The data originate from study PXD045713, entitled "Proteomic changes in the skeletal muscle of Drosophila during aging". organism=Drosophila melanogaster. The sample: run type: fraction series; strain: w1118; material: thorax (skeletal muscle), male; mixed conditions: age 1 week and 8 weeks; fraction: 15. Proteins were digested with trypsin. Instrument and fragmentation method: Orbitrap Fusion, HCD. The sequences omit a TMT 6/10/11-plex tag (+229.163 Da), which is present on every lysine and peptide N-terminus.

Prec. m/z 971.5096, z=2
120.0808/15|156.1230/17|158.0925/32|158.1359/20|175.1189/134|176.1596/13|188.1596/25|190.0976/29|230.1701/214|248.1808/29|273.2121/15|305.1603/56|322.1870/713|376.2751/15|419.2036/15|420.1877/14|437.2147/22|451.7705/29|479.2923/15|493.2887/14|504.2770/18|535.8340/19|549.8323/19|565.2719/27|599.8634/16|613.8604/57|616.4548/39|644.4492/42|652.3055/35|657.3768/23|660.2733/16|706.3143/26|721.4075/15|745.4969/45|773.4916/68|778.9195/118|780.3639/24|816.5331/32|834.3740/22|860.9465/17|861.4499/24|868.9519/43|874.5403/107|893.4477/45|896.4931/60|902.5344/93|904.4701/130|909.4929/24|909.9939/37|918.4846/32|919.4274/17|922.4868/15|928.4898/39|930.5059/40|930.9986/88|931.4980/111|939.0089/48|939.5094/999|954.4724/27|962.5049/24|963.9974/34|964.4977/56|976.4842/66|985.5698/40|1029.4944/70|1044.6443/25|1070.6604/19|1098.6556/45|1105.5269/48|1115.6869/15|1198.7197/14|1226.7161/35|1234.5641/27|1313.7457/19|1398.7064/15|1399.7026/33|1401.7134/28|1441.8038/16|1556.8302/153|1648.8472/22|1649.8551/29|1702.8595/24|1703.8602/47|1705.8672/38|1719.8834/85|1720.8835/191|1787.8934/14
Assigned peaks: 120.0808 = imm. F, 158.0925 = y(1)-NH3, 175.1189 = y(1), 230.1701 = whole tag, 305.1603 = y(2)-NH3, 322.1870 = y(2), 419.2036 = y(3)-H2O, 420.1877 = y(3)-NH3, 437.2147 = y(3), 565.2719 = y(4), 616.4548 = a(2), 644.4492 = b(2), 652.3055 = y(5), 745.4969 = a(3), 773.4916 = b(3), 780.3639 = y(6), 874.5403 = a(4), 893.4477 = y(7), 902.5344 = b(4), 939.5094 = prec-CH4SO++, 962.5049 = prec-H2O++, 976.4842 = y(8)-CH4SO, 985.5698 = b(5)-CH4SO, 1098.6556 = b(6)-CH4SO, 1105.5269 = y(9)-CH4SO, 1226.7161 = b(7)-CH4SO, 1234.5641 = y(10)-CH4SO, 1313.7457 = b(8)-CH4SO, 1441.8038 = b(9)-CH4SO, 1556.8302 = b(10)-CH4SO
Call: GKEEM[Oxidation]LQSQDFR (99%)
Modified residues: oxidation on M5 | Monoisotopic mass: 1941.0032 Da | Error: +0.8 ppm | Explained intensity: 60% | Backbone bonds with an ion: 10 of 11 | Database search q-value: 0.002 | From protein: Alpha-actinin, sarcomeric (Actn, P18091) | Species: Drosophila melanogaster | Neutral mass: 1941.005 Da